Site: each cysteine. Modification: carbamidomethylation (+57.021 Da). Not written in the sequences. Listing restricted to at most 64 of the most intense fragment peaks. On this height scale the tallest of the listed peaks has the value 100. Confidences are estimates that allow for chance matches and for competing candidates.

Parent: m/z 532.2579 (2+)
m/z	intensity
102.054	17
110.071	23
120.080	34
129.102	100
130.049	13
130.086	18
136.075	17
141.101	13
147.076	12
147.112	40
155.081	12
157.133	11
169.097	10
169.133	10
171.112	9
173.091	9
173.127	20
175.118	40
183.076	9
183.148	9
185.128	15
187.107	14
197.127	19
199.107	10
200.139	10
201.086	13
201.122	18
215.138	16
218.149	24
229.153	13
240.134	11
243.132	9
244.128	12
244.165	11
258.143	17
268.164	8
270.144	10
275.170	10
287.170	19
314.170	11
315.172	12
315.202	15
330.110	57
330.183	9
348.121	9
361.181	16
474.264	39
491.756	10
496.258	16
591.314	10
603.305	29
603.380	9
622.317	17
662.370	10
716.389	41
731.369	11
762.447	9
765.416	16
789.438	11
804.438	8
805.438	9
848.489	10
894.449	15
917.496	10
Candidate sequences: {"EAM[Oxidation]LEIADR": "firm, 99%"}
Chemical formula: C43H74N12O17S
Monoisotopic mass: 1062.5016 Da
Precursor mass error: -0.3 ppm
Bonds covered: 6 of 8
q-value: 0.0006
Measured neutral mass: 1062.501 Da
Residues the ladder does not order: E1-A2, A7-D8
Peaks accounted for: a1+ (102.054), a2+ (173.091), y1+ (175.118), b2-H2O+ (183.076), b2+ (201.086), internal EIA (314.170), b3-H2O+ (330.110), b3+ (348.121), y3+ (361.181), y4+ (474.264), y5+ (603.305), y6+ (716.389)

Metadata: Digestion of the proteins employed trypsin. Measured on Orbitrap Fusion Lumos (HCD).